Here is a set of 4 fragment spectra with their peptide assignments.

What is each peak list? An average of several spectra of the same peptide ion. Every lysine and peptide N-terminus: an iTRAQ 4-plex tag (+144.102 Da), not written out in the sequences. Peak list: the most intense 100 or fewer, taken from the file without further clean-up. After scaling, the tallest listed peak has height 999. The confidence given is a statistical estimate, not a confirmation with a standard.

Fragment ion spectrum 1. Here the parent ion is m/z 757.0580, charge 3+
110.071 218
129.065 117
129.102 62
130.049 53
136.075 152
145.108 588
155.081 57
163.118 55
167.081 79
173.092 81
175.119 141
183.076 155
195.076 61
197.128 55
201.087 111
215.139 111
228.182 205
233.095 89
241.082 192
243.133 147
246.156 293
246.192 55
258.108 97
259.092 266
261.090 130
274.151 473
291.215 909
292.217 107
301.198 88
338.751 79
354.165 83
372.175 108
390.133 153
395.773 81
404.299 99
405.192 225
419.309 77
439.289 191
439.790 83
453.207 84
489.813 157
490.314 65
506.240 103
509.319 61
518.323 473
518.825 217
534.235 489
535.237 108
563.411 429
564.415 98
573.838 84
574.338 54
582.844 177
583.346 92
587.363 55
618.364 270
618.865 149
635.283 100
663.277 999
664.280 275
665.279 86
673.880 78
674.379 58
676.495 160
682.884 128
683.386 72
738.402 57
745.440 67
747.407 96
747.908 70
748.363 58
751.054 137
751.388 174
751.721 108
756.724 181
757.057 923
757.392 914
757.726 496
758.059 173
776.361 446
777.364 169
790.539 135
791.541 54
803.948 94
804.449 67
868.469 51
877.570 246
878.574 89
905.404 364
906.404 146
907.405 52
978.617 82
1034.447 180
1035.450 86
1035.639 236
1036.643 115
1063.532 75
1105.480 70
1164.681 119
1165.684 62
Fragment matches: b4 663.28, p+++ 757.06, p+++ isotope 757.39, y1 291.22, intact tag 145.11, p+++ 2nd isotope 757.73, b3 534.24, b1 274.15, y7++ 518.32, b5 776.36, y2 563.41, b6 905.40, a1 246.16, b4 isotope 664.28, y9++ 618.36, internal-EE 259.09, y5 877.57, y7 1035.64, b2 405.19, y7++ isotope 518.83, internal-EE-H2O 241.08, y5++ 439.29, b7 1034.45, y8++ 582.84, p-H2O+++ isotope 751.39, p+++ 3rd isotope 758.06, b5 isotope 777.36, y3 676.50, y6++ 489.81, internal-EA-H2O 183.08, internal-MEE 390.13, y9++ isotope 618.87, internal-EL 243.13, b6 isotope 906.40, p-H2O+++ 751.05, y4 790.54, internal-ME 261.09, y10++ 682.88, y8 1164.68, y7 isotope 1036.64, internal-EL-CO 215.14, internal-EA 201.09, internal-EEL 372.18, b3 isotope 535.24, p-H2O+++ 2nd isotope 751.72, y1 isotope 292.22, a3 506.24, a4 635.28, y2 isotope 564.42, internal-AEG 258.11, y11++ 747.41, y12++ 803.95, y8++ isotope 583.35, y5 isotope 878.57, internal-ME-CO 233.10, b7 isotope 1035.45, b4 2nd isotope 665.28, y8-H2O++ 573.84, y5++ isotope 439.79, internal-EEL-H2O 354.17, y6 978.62, y4++ 395.77, internal-EA-CO 173.09, y3++ 338.75, y10-H2O++ 673.88, y10++ isotope 683.39, y11++ isotope 747.91, b8 1105.48, y12++ isotope 804.45, y6++ isotope 490.31, y8 isotope 1165.68, y7-H2O++ 509.32, y10-H2O++ isotope 674.38, a5 748.36, y11-H2O++ 738.40, internal-SNLK 587.36, y8-H2O++ isotope 574.34, y4 isotope 791.54, b6 2nd isotope 907.41, y13++ 868.47
Best match: EMEELEEAEGTSNLKK (firm)

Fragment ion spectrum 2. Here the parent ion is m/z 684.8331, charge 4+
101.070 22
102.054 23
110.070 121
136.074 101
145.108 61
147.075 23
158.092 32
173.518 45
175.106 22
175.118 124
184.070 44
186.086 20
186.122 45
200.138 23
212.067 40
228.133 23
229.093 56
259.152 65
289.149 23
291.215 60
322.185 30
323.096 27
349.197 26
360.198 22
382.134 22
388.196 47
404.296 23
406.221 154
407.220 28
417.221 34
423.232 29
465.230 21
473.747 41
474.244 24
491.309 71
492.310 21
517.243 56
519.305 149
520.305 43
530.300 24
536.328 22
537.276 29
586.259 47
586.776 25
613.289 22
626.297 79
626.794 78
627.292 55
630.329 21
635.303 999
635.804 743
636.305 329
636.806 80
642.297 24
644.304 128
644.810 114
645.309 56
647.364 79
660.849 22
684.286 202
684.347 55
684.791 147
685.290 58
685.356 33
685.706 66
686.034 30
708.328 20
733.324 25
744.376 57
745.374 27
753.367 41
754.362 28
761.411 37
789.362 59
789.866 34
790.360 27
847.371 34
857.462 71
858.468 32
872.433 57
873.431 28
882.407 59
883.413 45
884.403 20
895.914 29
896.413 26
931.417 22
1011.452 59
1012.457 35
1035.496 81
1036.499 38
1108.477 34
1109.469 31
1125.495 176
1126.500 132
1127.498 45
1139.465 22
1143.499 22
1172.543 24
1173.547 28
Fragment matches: b3 406.22, b4 519.31, y1 175.12, immonium H 110.07, immonium Y 136.07, y8 1035.50, b5 647.36, a4 491.31, intact tag 145.11, y12++ 789.36, y7 872.43, b6-NH3 744.38, b4 isotope 520.31, y8 isotope 1036.50, b6 761.41, y3 417.22, y12++ isotope 789.87, y1-NH3 158.09, y14++ 895.91, y9 isotope 1173.55, y7 isotope 873.43, b3 isotope 407.22, y12++ 2nd isotope 790.36, b6-NH3 isotope 745.37, y14++ isotope 896.41, b2 349.20, y9++ 586.78, y9 1172.54, y10-NH3++ 642.30, y4 530.30, immonium Q 101.07, y15++ 931.42, a4 isotope 492.31, b5-NH3 630.33
Best match: GFGIQNNANVYNQHYNNNINQR (firm)

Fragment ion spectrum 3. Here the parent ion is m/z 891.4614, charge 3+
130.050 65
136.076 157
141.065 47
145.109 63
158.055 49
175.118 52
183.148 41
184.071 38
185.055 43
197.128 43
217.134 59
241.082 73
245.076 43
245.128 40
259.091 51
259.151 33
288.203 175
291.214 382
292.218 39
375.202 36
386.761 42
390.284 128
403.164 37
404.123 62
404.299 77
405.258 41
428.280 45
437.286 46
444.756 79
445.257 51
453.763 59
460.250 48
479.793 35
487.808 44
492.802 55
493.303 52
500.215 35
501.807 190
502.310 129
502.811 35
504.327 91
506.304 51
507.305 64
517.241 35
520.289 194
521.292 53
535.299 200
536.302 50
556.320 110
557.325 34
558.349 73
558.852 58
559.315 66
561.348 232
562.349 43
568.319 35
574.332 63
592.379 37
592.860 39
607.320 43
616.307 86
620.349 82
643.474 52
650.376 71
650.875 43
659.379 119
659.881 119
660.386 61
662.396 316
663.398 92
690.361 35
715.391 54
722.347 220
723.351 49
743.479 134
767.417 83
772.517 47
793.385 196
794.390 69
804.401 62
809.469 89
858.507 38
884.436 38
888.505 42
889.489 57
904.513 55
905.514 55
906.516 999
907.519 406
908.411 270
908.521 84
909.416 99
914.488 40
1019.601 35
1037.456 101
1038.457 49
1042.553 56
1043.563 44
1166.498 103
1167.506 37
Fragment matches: y7 906.52, y7 isotope 907.52, y1 291.21, y5 662.40, b7 908.41, y4 561.35, b5 722.35, b6 793.39, b3 520.29, y2 390.28, b9 1166.50, b8 1037.46, b7 isotope 909.42, y5 isotope 663.40, y3 504.33, y6 809.47, internal-PFTGNV 616.31, y7 2nd isotope 908.52, y7-H2O++ 444.76, internal-EE-H2O 241.08, b6 isotope 794.39, intact tag 145.11, internal-PF-CO 217.13, y7++ 453.76, y7-NH3 889.49, b3 isotope 521.29, internal-EE 259.09, y7-H2O++ isotope 445.26, b8 isotope 1038.46, b5 isotope 723.35, b4 607.32, y4 isotope 562.35, internal-DE 245.08, y7-H2O 888.51, internal-PF 245.13, y1 isotope 292.22, b9 isotope 1167.51, internal-LFN 375.20, y8 1019.60, internal-PFTGN 517.24
Best match: FVESDADEELLFNIPFTGNVK (firm)

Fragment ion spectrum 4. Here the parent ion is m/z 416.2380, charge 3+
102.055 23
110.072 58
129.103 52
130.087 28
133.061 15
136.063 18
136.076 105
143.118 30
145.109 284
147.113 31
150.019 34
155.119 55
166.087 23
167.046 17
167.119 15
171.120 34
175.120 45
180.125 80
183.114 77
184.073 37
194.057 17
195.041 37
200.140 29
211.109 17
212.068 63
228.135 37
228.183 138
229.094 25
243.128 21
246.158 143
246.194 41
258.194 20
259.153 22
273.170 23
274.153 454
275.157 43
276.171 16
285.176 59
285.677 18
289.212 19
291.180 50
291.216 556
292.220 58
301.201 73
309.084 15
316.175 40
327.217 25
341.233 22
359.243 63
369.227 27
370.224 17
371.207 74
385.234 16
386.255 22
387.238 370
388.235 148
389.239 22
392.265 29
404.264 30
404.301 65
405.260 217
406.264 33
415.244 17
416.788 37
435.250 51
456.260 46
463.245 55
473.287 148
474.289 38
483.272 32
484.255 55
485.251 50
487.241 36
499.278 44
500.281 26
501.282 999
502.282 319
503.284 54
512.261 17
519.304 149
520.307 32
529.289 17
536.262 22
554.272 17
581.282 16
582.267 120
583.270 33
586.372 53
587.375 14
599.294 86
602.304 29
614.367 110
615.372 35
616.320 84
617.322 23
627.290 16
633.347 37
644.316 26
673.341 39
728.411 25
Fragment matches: b3 501.28, y1 291.22, b1 274.15, b2 387.24, b3 isotope 502.28, intact tag 145.11, y2 405.26, y3 519.30, a3 473.29, y2-NH3 388.24, a1 246.16, b4 614.37, y4-NH3 616.32, a2 359.24, y1 isotope 292.22, b3-NH3 484.26, b3 2nd isotope 503.28, a4 586.37, b1 isotope 275.16, a3 isotope 474.29, y4 633.35, internal-IN 228.14, b4 isotope 615.37, y2 isotope 406.26, y3 isotope 520.31, b3-H2O 483.27, internal-IN-CO 200.14, b2-H2O 369.23, internal-NN 229.09, b5 728.41, immonium E 102.06, y4-NH3 isotope 617.32, y2-NH3 isotope 389.24, a4 isotope 587.38
Best match: EININNNK (firm)

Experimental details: Material from Plasmodium falciparum was analysed. The data were collected using HCD fragmentation.